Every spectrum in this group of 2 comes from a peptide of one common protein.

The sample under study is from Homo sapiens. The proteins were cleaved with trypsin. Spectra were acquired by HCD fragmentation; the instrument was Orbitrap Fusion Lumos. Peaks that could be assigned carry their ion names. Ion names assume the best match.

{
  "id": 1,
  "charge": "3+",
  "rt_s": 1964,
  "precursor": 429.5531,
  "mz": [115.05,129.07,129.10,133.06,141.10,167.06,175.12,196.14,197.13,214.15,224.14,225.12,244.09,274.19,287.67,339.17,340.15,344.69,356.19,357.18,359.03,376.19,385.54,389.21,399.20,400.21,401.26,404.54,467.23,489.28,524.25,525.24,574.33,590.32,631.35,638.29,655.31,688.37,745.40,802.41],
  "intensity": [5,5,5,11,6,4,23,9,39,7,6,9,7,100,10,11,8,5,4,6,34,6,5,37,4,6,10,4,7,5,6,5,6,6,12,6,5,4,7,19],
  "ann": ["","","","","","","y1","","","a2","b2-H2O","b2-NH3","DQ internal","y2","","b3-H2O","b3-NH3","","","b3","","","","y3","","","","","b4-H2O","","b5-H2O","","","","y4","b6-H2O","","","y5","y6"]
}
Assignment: QLDQGNK[GG]DVR
Probability: 99%
Also possible: none in contention

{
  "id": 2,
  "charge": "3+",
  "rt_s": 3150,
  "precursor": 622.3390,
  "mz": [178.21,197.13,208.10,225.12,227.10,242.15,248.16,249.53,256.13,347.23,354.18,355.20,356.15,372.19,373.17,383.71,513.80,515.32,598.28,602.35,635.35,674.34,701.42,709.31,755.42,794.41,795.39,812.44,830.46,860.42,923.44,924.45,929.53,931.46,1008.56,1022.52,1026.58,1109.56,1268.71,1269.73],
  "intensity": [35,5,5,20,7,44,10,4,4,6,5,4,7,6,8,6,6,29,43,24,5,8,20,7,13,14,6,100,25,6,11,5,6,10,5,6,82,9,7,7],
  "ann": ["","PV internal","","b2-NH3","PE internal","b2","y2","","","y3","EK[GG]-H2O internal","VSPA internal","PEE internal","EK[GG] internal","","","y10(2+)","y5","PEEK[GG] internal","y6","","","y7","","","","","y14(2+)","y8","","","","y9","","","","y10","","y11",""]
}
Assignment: IQPEEK[GG]PVEVSPAVTK
Probability: 99%
Also possible: none in contention

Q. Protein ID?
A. Spartin (SPART, Q8N0X7).

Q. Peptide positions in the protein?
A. QLDQGNKDVR (371-380), IQPEEKPVEVSPAVTK (460-475).

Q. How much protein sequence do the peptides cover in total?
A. The coverage comes to 26 of 666 residues, or 4%.